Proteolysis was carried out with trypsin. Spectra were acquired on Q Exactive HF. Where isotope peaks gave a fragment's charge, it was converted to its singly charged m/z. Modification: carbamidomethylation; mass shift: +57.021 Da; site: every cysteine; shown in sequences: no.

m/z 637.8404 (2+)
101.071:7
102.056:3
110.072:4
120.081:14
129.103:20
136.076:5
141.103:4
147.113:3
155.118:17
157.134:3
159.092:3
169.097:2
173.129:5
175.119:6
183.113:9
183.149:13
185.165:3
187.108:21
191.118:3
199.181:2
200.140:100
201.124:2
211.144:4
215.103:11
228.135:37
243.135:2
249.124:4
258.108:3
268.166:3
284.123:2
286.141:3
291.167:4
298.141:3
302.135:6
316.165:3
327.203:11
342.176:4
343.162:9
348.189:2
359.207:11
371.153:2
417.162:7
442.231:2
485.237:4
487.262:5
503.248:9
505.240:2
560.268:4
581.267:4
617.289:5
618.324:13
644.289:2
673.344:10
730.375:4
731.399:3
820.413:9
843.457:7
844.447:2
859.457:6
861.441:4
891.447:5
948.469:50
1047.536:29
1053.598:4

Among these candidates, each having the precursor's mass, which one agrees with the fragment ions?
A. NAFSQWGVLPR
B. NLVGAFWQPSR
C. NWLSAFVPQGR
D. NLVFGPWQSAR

B, peptide NLVGAFWQPSR. Ion matches (b and y): 1 for A, 10 for B, 2 for C and 5 for D.

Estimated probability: 90%
Peak assignments:
101.071	imm. Q
120.081	imm. F
159.092	imm. W
175.119	y1
200.140	a2
228.135	b2
327.203	b3
342.176	y3-NH3
359.207	y3
487.262	y4
673.344	y5
820.413	y6
891.447	y7
948.469	y8
1047.536	y9